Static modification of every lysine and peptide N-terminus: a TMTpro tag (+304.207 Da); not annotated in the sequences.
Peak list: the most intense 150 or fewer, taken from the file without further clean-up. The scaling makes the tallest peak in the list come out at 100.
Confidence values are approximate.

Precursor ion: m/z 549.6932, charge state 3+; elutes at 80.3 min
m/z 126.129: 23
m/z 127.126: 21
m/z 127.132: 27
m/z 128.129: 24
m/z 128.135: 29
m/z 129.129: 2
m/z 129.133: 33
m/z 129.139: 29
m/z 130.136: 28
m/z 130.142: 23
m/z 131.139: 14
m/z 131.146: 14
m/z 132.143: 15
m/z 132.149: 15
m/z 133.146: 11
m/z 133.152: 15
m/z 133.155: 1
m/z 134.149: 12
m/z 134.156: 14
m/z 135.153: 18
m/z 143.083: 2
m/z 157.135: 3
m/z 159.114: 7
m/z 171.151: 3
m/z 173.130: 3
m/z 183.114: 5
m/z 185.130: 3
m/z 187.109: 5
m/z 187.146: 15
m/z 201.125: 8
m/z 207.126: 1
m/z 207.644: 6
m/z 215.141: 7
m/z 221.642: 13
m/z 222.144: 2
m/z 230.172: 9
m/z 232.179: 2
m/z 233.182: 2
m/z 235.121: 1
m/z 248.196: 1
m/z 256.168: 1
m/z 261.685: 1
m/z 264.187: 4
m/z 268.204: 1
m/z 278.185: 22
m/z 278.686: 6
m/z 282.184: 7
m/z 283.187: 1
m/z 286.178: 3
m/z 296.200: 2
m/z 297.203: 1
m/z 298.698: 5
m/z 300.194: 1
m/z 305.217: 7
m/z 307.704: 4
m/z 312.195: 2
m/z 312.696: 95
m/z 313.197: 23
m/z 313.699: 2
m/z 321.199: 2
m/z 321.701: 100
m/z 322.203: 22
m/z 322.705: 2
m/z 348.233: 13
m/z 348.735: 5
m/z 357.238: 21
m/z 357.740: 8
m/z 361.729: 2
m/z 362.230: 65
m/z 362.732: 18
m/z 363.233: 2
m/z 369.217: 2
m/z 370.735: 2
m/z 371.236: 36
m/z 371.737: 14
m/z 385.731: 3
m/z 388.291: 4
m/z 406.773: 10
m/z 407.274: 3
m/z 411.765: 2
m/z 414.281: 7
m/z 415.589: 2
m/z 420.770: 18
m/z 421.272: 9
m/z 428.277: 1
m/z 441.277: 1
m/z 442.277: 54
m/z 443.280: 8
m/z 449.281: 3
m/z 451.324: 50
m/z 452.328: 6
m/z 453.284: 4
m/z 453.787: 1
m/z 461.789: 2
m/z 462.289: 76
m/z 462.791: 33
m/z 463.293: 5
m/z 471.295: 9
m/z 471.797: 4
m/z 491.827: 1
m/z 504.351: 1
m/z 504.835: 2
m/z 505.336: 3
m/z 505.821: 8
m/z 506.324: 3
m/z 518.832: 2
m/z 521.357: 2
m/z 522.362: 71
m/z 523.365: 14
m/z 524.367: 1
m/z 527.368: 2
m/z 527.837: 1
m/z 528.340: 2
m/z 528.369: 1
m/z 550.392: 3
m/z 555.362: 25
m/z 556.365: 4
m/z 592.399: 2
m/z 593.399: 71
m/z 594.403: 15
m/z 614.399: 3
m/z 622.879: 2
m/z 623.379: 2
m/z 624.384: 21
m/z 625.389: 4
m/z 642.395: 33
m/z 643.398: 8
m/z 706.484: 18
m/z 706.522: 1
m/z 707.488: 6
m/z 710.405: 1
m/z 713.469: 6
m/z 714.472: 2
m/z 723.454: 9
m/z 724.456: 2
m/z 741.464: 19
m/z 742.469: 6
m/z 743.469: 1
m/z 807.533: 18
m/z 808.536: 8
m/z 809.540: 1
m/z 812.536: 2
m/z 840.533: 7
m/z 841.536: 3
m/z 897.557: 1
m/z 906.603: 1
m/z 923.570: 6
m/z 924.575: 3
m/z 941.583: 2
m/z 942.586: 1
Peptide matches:
  HLSVVTLAAK [0.99]
PTMs: only the fixed ones
Formula: C63[13C]14H133N15[15N]4O19
Calculated mass: 1646.0376 Da
Mass error: +12.2 ppm
Cleavages seen: 9 of 9
Protein: COP9 signalosome complex subunit 7a (Cops7a, Q9CZ04)
Order not fixed by the main ion series: none
Peaks accounted for:
- 126.129: tag reporter
- 127.126: tag reporter
- 127.132: tag reporter
- 128.129: tag reporter
- 128.135: tag reporter
- 129.129: tag reporter
- 129.133: tag reporter
- 129.139: tag reporter
- 130.136: tag reporter
- 130.142: tag reporter
- 131.139: tag reporter
- 131.146: tag reporter
- 132.143: tag reporter
- 132.149: tag reporter
- 133.146: tag reporter
- 133.152: tag reporter
- 133.155: tag reporter
- 134.149: tag reporter
- 134.156: tag reporter
- 135.153: tag reporter
- 143.083: internal-AA
- 157.135: internal-LA-CO
- 159.114: internal-SV-CO
- 173.130: internal-LS-CO
- 183.114: internal-LS-H2O
- 185.130: internal-LA
- 187.109: internal-SV
- 187.146: internal-TL-CO
- 201.125: internal-LS
- 215.141: internal-TL
- 221.642: b1 2+
- 222.144: b1 2+ M+1
- 256.168: internal-LAA
- 261.685: y2 2+
- 278.185: b2 2+
- 278.686: b2 2+ M+1
- 282.184: internal-LSV-H2O
- 283.187: internal-LSV-H2O M+1
- 286.178: internal-SVV
- 300.194: internal-LSV
- 305.217: intact tag
- 312.696: b3-H2O 2+
- 313.197: b3-H2O 2+ M+1
- 313.699: b3-H2O 2+ M+2
- 321.701: b3 2+
- 322.203: b3 2+ M+1
- 322.705: b3 2+ M+2
- 362.230: b4-H2O 2+
- 362.732: b4-H2O 2+ M+1
- 363.233: b4-H2O 2+ M+2
- 371.236: b4 2+
- 371.737: b4 2+ M+1
- 411.765: b5-H2O 2+
- 414.281: a1
- 420.770: b5 2+
- 421.272: b5 2+ M+1
- 442.277: b1
- 443.280: b1 M+1
- 451.324: y1
- 452.328: y1 M+1
- 462.289: b6-H2O 2+
- 462.791: b6-H2O 2+ M+1
- 463.293: b6-H2O 2+ M+2
- 471.295: b6 2+
- 471.797: b6 2+ M+1
- 504.351: y2-H2O
- 505.336: y2-NH3
- 518.832: b7-H2O 2+
- 522.362: y2
- 523.365: y2 M+1
- 524.367: y2 M+2
- 527.368: a2
- 527.837: b7 2+
- 528.340: b7 2+ M+1
- 528.369: a2 M+1
- 555.362: b2
- 556.365: b2 M+1
- 593.399: y3
- 594.403: y3 M+1
- 614.399: a3
- 624.384: b3-H2O
- 625.389: b3-H2O M+1
- 642.395: b3
- 643.398: b3 M+1
- 706.484: y4
- 707.488: y4 M+1
- 713.469: a4
- 714.472: a4 M+1
- 723.454: b4-H2O
- 724.456: b4-H2O M+1
- 741.464: b4
- 742.469: b4 M+1
- 743.469: b4 M+2
- 807.533: y5
- 808.536: y5 M+1
- 809.540: y5 M+2
- 812.536: a5
- 840.533: b5
- 841.536: b5 M+1
- 906.603: y6
- 923.570: b6-H2O
- 924.575: b6-H2O M+1
- 941.583: b6
- 942.586: b6 M+1

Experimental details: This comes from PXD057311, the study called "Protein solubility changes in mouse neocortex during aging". Sample species: Mus musculus. The sample: run type: fraction series; material: neocortex; fraction: basic pH fraction 30. Protein cleavage by trypsin. Mass spectrometer: Orbitrap Exploris 480. Fragmentation method: HCD.